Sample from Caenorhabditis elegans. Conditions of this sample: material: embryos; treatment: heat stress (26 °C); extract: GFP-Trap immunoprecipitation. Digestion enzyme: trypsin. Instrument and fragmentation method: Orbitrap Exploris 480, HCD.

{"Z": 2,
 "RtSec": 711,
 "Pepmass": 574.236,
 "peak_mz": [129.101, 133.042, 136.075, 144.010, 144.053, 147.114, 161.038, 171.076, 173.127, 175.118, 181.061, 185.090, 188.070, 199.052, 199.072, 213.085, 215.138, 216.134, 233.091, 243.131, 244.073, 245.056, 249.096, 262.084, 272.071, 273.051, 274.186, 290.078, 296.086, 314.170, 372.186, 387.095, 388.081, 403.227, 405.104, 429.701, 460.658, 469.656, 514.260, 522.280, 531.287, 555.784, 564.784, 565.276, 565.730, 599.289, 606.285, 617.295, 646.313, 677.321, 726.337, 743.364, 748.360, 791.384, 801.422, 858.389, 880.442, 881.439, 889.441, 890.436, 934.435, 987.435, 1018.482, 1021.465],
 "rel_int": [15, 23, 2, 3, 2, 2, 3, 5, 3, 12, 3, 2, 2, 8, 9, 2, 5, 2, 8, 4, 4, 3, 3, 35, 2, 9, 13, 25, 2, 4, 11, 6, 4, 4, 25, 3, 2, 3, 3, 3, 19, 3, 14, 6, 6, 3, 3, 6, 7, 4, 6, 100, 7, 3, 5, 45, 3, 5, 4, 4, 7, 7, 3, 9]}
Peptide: C(+57.02)EDPDQEVR, almost certain
Mods: carbamidomethylation on C1
Calculated mass: 1146.4612 Da
Intensity explained: 63%
Bond coverage: 8 of 8
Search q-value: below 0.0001
Species: Caenorhabditis elegans
Neutral mass: 1146.457 Da
Order not shown by the fragments: none
Marked peaks: y1 at 175.118, y2 at 274.186, y3 at 403.227, y4 at 531.287, y5 at 646.313, y6 at 743.364, y6^2 at 372.186, y7 at 858.389, y7^2 at 429.701, y8 at 987.435, b2 at 290.078, b3 at 405.104, y4-17 at 514.260, y6-17 at 726.337, b2-18 at 272.071, b3-18 at 387.095, a1 at 133.042, a2 at 262.084, int DP-28 at 185.090, int DP at 213.085